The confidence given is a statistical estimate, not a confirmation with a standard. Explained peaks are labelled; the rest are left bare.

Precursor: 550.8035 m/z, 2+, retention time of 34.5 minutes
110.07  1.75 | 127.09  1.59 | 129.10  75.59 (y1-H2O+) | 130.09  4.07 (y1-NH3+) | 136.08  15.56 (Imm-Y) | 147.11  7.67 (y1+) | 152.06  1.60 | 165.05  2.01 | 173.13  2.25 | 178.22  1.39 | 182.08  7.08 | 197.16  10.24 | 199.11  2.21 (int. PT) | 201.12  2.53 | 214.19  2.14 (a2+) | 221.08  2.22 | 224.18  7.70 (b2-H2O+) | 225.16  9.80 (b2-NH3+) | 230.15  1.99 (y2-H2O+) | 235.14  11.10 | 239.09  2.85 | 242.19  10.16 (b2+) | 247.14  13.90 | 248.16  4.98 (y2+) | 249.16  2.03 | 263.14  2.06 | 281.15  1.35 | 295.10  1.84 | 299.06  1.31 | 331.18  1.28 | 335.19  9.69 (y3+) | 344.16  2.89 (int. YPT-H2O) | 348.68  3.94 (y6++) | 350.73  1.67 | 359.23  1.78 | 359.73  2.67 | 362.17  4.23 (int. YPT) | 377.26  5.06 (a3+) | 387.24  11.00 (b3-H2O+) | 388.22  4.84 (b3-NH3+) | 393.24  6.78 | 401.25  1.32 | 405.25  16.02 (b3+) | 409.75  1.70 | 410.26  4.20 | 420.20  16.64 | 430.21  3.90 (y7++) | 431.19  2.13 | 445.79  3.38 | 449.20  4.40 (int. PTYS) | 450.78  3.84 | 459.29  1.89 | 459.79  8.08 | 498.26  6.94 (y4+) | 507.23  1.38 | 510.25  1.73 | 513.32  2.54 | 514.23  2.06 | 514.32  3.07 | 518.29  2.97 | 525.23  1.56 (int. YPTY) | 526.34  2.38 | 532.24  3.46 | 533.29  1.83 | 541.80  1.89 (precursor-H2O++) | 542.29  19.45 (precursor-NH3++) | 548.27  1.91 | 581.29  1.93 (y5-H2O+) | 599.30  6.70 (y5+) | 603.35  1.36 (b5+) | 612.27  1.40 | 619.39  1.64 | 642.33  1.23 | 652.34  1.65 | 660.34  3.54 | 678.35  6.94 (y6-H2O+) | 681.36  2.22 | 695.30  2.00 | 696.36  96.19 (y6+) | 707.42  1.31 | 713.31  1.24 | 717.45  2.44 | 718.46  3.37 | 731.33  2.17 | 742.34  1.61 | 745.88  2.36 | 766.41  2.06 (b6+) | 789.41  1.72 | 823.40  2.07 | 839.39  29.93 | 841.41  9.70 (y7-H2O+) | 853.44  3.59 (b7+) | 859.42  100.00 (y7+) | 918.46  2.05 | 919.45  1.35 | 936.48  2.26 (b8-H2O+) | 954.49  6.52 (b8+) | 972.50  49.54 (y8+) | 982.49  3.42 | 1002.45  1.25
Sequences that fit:
* KLYPTYSTK: high
Theoretical neutral mass: 1099.5914 Da; Precursor mass error: +1.0 ppm; Share of listed intensity explained: 70%; Backbone bonds with an ion: 8 of 8; Protein match: Phosphatidylinositol-glycan-specific phospholipase D (GPLD1, P80108); Residues: 227-235; Precursor neutral mass: 1099.592 Da; Stretches of unproven order: none

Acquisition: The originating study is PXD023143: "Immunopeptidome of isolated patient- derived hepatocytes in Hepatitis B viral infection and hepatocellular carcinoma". The origin of the sample is Homo sapiens. Recorded for this sample: extract: HLA-I bound peptides (immunoprecipitation). Which protease was used? None; the peptides were measured undigested. Mass spectrometer: Orbitrap Fusion Lumos. Fragmentation method: HCD.